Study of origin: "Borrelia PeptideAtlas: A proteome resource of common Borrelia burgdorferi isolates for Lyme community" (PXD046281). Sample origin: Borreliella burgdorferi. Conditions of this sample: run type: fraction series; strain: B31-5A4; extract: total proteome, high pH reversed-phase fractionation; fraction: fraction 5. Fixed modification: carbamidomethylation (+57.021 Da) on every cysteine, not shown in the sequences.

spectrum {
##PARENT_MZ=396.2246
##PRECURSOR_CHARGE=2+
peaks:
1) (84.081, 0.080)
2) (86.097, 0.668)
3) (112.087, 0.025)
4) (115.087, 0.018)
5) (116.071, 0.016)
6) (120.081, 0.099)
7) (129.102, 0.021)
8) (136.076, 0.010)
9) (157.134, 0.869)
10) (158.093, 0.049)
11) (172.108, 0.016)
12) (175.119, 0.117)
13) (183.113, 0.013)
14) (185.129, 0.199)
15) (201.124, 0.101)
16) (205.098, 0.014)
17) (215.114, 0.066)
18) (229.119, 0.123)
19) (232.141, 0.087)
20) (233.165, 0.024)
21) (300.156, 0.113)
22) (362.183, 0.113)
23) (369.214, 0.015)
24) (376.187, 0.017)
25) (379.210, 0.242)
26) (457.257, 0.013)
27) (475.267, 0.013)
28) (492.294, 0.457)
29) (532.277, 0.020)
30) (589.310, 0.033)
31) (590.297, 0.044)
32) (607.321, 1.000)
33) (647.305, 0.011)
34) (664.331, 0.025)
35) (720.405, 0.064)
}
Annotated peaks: y1 (175.119), y3 (379.210), y4 (492.294), y5 (607.321), y6 (720.405), b2 (185.129), b3 (300.156), y1-NH3 (158.093), y3-NH3 (362.183), y4-NH3 (475.267), y5-NH3 (590.297), a2 (157.134), IN(deam)-CO internal (201.124), GF internal (205.098), IN(deam) internal (229.119), immonium L/I (86.097), immonium R-NH3 (112.087), immonium F (120.081)
Putative peptide: AIN(deam)LGFR
How sure: almost certain, 98%
Modified residues: deamidation on N3
Monoisotopic mass: 790.4337 Da
Cleavages seen: 5 of 6
Observed mass: 790.435 Da